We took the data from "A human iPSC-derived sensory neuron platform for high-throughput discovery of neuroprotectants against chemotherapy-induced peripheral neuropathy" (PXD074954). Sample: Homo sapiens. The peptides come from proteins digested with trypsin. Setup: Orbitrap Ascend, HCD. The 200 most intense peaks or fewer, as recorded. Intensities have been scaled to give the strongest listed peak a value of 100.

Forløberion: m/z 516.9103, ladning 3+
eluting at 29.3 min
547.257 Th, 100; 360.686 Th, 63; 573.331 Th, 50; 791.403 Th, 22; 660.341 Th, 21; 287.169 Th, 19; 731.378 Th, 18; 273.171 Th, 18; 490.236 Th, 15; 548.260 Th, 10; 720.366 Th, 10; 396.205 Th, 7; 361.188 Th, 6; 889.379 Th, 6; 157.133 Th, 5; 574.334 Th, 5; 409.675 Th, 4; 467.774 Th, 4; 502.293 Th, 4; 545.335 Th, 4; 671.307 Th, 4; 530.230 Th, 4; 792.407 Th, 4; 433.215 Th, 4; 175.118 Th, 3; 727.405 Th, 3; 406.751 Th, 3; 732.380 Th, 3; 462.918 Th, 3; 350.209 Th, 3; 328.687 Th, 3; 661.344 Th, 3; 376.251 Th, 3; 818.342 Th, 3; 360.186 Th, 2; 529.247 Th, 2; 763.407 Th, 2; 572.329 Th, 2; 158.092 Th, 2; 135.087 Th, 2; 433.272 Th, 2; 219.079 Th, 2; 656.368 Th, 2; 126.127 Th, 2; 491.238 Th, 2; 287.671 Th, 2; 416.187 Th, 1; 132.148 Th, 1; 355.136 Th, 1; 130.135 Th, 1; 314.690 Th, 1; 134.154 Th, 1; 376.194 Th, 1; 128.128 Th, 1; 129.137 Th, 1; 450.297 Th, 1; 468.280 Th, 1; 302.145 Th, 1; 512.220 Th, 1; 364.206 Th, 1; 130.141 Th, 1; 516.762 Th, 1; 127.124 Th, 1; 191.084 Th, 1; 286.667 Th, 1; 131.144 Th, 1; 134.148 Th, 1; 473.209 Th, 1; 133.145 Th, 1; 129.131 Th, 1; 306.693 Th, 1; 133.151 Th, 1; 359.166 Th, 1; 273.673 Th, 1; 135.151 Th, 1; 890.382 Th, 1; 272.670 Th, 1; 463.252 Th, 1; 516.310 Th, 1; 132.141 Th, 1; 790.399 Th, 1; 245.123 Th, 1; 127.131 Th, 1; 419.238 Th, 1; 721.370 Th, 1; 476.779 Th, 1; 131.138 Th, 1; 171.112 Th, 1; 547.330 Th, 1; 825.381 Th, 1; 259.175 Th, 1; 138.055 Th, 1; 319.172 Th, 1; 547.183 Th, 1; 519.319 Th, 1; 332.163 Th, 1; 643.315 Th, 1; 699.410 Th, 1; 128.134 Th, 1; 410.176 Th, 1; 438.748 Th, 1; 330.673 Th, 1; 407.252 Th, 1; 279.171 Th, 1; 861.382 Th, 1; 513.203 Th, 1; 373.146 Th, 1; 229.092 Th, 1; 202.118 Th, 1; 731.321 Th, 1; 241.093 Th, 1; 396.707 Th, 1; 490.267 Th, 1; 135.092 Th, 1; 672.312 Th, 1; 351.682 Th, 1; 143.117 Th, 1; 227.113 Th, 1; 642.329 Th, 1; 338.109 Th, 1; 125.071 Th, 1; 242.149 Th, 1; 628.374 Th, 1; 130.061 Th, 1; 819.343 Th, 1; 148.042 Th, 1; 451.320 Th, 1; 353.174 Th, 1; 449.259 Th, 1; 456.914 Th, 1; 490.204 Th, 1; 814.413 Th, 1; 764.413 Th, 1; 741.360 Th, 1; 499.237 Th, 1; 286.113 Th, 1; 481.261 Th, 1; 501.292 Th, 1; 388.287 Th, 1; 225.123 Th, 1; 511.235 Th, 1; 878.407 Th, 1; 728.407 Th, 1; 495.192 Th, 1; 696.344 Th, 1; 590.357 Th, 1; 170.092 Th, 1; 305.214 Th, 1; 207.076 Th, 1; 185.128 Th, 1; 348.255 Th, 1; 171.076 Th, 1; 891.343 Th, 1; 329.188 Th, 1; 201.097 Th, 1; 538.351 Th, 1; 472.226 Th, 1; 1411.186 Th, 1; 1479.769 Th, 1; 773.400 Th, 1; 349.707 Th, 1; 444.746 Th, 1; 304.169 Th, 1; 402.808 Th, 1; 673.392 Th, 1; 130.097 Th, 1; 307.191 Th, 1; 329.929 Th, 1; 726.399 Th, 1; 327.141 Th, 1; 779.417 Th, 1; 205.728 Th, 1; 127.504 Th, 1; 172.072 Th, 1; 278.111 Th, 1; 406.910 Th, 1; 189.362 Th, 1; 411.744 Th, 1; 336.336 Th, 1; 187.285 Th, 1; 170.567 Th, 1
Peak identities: 547.257 = y7+; 573.331 = b4-H3PO4+; 791.403 = b6-H3PO4+; 660.341 = y8+; 731.378 = y9+; 490.236 = y6+; 548.260 = y7+ isotope; 720.366 = b5-H3PO4+; 889.379 = b6+; 157.133 = int AI-CO; 574.334 = b4-H3PO4+ isotope; 502.293 = b3-H3PO4+; 671.307 = b4+; 530.230 = y7-NH3+; 792.407 = b6-H3PO4+ isotope; 433.215 = y5+; 175.118 = y1+; 732.380 = y9+ isotope; 661.344 = y8+ isotope; 376.251 = b1+; 818.342 = b5+; 529.247 = y7-H2O+; 158.092 = y1-NH3+; 433.272 = b2+; 219.079 = int AM[+15.9949]; 126.127 = reporter; 491.238 = y6+ isotope; 416.187 = y5-NH3+; 132.148 = reporter; 130.135 = reporter; 134.154 = reporter; 376.194 = y4+; 128.128 = reporter; 129.137 = reporter; 302.145 = y3-NH3+; 130.141 = reporter; 127.124 = reporter; 191.084 = int AM[+15.9949]-CO; 131.144 = reporter; 134.148 = reporter; 473.209 = y6-NH3+; 133.145 = reporter; 129.131 = reporter; 133.151 = reporter; 359.166 = y4-NH3+; 135.151 = reporter; 890.382 = b6+ isotope; 132.141 = reporter; 245.123 = y2-NH3+; 127.131 = reporter; 721.370 = b5-H3PO4+ isotope; 131.138 = reporter; 171.112 = int IG; 825.381 = b6-CH4SO+; 319.172 = y3+; 332.163 = int M[+15.9949]AI; 643.315 = y8-NH3+; 128.134 = reporter; 330.673 = y8++; 861.382 = y10-NH3+; 229.092 = int GGGG; 672.312 = b4+ isotope; 143.117 = int IG-CO; 642.329 = y8-H2O+; 242.149 = int AIG; 819.343 = b5+ isotope; 814.413 = y10-CH4SO+; 511.235 = p-NH3+++; 878.407 = y10+; 305.214 = intact tag; 185.128 = int AI; 348.255 = a1+; 472.226 = y6-H2O+; 172.072 = int GGG
Putative peptide: [+304.2071]-AGS[+79.9663]AM[+15.9949]AIGGGGGSR
Confidence: secure
Modified residues: a TMTpro tag on the N-terminus, phosphorylation on S3 and oxidation on M5; Molecular formula: C52[13C]7H103N18[15N]2O24PS; Intensity explained: 63%; Bond coverage: 11 of 13; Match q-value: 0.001; Protein match: Forkhead box protein O3B (FOXO3B, A0A2Z4LIS9); Location: 158-171; Species: Homo sapiens